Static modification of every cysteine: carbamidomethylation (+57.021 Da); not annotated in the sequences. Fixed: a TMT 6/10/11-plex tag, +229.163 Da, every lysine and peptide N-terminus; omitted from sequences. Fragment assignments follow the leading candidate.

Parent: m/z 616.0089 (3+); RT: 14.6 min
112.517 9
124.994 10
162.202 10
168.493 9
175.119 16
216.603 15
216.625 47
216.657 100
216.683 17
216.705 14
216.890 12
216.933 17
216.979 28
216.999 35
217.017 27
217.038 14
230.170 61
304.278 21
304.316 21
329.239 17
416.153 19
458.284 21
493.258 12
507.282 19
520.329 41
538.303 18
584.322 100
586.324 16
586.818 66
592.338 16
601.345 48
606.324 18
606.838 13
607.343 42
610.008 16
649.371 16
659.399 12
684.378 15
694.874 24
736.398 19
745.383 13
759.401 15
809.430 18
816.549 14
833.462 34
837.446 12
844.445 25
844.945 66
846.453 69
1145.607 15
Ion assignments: 230.170 [cleaved tag], 329.239 [b1+], 458.284 [b2+], 507.282 [b7++], 520.329 [y3+], 610.008 [p-H2O+++], 649.371 [y4+], 684.378 [b4-NH3+], 694.874 [y11++], 736.398 [y5+], 759.401 [y12++], 833.462 [y6+], 1145.607 [y9+]
Hits:
#1 VESRPTNPSEGSK - 99%
Elemental formula: C72[13C]8H134N20[15N]2O27; Calculated monoisotopic mass: 1844.9998 Da; Backbone bonds with an ion: 7 of 12; Precursor neutral mass: 1845.005 Da; Order not shown by the fragments: S3-R4, P5-N7, G11-K13

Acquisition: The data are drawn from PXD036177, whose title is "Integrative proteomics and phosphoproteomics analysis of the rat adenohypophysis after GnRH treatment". Origin (species): Rattus norvegicus. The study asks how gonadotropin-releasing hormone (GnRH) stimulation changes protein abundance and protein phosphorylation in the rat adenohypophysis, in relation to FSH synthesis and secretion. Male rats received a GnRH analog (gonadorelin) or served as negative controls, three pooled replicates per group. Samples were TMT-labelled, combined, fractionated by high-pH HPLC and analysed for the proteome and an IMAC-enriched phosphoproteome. Sample conditions: material: adenohypophysis; multiplexed conditions: negative control and GnRH (gonadorelin) treated. Digestion enzyme: trypsin. Fragmentation: HCD; instrument: Q Exactive HF.